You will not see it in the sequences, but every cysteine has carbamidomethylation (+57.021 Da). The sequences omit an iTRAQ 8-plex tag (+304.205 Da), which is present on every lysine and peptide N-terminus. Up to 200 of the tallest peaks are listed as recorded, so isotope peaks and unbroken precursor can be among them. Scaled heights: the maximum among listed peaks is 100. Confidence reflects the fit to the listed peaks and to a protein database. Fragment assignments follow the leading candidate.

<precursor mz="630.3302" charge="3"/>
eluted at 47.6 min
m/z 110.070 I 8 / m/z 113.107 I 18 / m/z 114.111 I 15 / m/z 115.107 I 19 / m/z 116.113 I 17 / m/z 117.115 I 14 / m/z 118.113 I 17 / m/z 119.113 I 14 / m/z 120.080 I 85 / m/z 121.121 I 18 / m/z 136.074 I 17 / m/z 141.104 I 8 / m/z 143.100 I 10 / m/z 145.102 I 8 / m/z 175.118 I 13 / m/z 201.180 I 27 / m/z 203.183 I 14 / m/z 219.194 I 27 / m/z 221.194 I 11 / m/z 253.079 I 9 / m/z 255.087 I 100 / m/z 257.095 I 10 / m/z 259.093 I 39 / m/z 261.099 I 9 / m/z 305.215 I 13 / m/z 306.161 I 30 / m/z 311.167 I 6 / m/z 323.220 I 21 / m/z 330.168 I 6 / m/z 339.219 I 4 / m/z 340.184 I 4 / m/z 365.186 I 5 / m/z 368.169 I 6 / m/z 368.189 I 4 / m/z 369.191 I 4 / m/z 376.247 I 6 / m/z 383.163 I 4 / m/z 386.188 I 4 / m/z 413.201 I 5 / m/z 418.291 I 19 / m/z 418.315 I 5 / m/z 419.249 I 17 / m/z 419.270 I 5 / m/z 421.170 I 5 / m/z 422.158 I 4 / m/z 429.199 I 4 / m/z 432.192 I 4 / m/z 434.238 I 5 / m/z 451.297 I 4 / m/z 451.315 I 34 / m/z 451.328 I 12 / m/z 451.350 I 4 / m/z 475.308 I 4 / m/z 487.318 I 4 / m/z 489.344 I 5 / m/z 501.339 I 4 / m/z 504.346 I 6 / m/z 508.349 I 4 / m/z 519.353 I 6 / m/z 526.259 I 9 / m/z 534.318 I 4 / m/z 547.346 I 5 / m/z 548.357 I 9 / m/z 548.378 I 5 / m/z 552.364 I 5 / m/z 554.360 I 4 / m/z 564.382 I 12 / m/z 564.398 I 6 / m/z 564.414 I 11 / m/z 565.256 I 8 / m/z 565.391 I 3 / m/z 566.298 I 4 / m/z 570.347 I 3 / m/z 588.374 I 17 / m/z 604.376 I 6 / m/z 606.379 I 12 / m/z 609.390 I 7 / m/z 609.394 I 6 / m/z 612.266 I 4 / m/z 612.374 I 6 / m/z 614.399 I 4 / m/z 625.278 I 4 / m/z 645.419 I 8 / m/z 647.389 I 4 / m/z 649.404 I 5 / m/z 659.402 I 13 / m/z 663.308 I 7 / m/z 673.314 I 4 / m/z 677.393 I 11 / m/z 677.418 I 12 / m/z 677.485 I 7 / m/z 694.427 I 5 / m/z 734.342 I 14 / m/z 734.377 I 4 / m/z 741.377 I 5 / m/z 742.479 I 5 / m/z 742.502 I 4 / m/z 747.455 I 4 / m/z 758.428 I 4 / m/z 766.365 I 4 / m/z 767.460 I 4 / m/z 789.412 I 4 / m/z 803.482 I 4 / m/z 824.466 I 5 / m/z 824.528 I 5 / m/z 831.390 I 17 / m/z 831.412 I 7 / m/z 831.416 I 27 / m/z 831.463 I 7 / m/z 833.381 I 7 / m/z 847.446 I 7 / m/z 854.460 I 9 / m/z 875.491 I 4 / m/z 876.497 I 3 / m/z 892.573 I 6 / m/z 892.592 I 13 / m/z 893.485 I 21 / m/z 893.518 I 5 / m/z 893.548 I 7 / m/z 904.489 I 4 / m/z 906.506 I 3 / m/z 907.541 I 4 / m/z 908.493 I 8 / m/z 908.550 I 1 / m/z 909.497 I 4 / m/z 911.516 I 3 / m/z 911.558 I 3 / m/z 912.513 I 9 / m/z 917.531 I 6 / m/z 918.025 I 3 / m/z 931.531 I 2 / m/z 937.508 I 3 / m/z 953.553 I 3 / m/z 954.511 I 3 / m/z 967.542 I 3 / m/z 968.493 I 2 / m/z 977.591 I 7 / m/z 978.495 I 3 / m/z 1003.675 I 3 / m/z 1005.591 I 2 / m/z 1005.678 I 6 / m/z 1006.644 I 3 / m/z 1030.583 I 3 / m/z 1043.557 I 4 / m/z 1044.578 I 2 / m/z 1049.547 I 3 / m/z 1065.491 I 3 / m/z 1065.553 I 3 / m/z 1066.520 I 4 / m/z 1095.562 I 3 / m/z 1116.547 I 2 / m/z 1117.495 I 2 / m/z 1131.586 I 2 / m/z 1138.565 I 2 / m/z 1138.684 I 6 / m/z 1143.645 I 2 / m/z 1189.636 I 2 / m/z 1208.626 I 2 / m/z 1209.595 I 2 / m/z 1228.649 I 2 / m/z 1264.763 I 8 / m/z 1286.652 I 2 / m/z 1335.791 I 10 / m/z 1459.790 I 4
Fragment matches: tag reporter 113.11, tag reporter 114.11, tag reporter 115.11, tag reporter 116.11, tag reporter 117.12, tag reporter 118.11, tag reporter 119.11, tag reporter 121.12, y1 175.12, tag ion 305.22, y2 306.16, b1 418.29, b2-H2O 501.34, b2 519.35, b3-H2O 588.37, b3 606.38, b4-H2O 659.40, y5 663.31, b4 677.42, y6 734.34, b5 824.47, y7 831.41, b6-H2O 893.52, b6 911.52, y9 1065.49
Peptide matches:
  ITSAFSFPAELDMR (0.99)
Modifications: only the fixed ones; Precursor error: -1.0 ppm; Share of listed intensity explained: 22%; Bonds covered: 11 of 13; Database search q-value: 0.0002; Precursor neutral mass: 1887.969 Da

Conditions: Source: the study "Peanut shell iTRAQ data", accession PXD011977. The sample derives from Arachis hypogaea. Recorded for this sample: run type: fraction series; material: shell; extract: high-pH reversed-phase peptide fraction; itraq channels: mixed treatment conditions. Proteins were digested with trypsin. Acquisition instrument: TripleTOF 5600.